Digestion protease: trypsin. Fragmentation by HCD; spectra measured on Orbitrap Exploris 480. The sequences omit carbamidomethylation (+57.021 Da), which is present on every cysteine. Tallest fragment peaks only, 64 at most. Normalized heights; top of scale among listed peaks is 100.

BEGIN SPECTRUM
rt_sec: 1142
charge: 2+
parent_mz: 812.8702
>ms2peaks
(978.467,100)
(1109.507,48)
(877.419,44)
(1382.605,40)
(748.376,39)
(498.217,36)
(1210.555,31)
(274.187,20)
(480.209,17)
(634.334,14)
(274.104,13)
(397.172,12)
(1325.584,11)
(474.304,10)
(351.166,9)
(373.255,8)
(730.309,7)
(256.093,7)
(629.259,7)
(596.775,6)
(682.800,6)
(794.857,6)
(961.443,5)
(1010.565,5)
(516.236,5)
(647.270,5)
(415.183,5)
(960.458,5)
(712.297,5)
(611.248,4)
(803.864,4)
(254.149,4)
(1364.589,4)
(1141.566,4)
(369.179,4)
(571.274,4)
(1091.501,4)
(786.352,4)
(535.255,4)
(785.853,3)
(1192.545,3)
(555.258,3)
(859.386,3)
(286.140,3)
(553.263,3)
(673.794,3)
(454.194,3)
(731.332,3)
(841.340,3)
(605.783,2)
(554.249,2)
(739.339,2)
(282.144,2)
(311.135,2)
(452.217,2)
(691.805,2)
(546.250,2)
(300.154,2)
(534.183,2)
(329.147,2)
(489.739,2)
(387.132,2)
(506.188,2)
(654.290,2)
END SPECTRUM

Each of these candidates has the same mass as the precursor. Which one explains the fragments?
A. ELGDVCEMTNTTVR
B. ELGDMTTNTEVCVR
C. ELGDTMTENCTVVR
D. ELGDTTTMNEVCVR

C, peptide ELGDTMTENCTVVR. Matched b and y ions stand at 8 for A, 12 for B, 18 for C and 11 for D.

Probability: 99%
Labelled peaks:
256.093,int GDT-H2O
274.104,int GDT
274.187,y2
282.144,b3-H2O
286.140,int LGD
300.154,b3
373.255,y3
397.172,b4-H2O
415.183,b4
474.304,y4
489.739,y8²⁺
498.217,b5-H2O
546.250,y9-H2O²⁺
555.258,y9²⁺
596.775,y10-H2O²⁺
605.783,y10²⁺
629.259,b6-H2O
634.334,y5
647.270,b6
654.290,y11-H2O²⁺
682.800,y12-H2O²⁺
691.805,y12²⁺
730.309,b7-H2O
739.339,y13-H2O²⁺
748.376,y6
803.864,prec-H2O²⁺
877.419,y7
960.458,y8-H2O
961.443,y8-NH3
978.467,y8
1091.501,y9-H2O
1109.507,y9
1192.545,y10-H2O
1210.555,y10
1325.584,y11
1364.589,y12-H2O
1382.605,y12